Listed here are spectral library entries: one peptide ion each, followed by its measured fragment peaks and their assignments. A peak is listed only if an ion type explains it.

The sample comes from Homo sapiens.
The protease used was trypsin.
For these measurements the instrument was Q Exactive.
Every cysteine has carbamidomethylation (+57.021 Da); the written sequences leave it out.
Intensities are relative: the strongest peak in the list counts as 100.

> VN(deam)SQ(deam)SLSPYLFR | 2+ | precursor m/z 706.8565
(782.417,100) <y6>
(175.119,91) <y1>
(982.535,88) <y8>
(695.386,85) <y5>
(136.076,70) <immonium Y>
(173.128,53) <internal SL-CO>
(201.123,49) <internal SL>
(895.505,35) <y7>
(1313.637,24) <y11>
(1111.577,19) <y9>
(215.102,11) <b2>
(187.108,6) <a2>
(183.112,6) <internal SL-H2O>
(1198.608,5) <y10>
Estimated confidence: 0.99